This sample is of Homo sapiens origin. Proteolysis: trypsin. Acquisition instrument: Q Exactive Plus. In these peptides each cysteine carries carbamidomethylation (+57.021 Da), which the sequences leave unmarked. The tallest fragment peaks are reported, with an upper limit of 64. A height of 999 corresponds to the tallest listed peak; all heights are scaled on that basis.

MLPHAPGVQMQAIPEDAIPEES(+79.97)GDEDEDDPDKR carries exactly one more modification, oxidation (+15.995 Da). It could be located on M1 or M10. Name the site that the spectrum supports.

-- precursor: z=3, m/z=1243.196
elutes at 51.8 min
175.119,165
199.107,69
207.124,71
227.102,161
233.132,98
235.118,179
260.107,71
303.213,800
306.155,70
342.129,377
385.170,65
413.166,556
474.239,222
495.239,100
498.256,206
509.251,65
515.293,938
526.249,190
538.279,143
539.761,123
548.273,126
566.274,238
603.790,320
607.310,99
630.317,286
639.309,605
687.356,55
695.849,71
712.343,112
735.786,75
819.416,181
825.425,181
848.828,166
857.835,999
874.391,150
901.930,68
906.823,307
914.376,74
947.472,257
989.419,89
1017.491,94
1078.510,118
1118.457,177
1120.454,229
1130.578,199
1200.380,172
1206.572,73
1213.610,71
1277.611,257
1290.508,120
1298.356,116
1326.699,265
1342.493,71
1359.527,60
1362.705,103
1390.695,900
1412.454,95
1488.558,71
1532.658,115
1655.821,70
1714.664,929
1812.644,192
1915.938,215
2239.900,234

M(+15.99)LPHAPGVQMQAIPEDAIPEES(+79.97)GDEDEDDPDKR, with M1 as the site. M1 fits b9^2+ at 474.239, b5 at 566.274 and b9 at 947.472; the alternative, M10, fails to.

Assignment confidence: 0.99
Matched peaks: y1 (175.119), y2 (303.213), y4 (515.293), y5 (630.317), y7 (874.391), y8 (989.419), y9 (1118.457), y11 (1290.508), y15 (1812.644), y15^2+ (906.823), b4 (495.239), b5 (566.274), b8 (819.416), b9 (947.472), b9^2+ (474.239), b10 (1078.510), b10^2+ (539.761), b11 (1206.572), b11^2+ (603.790), b12 (1277.611), b12^2+ (639.309), b13 (1390.695), b13^2+ (695.849), b17^2+ (901.930), b18 (1915.938), y12-H3PO4 (1359.527), y13-H3PO4 (1488.558), y15-H3PO4 (1714.664), y15-H3PO4^2+ (857.835), y16-H3PO4^2+ (914.376), y20-H3PO4 (2239.900), y20-H3PO4^2+ (1120.454), y28-H3PO4^2+ (1532.658), b12-CH4SO (1213.610), b13-CH4SO (1326.699), a2 (233.132), a5 (538.279), a13 (1362.705), internal-PE-CO (199.107), internal-PH-CO (207.124), internal-PE (227.102), internal-PH (235.118), internal-QM (260.107), internal-PHA (306.155), internal-PED (342.129), internal-PEDA (413.166), internal-PEDAI (526.249)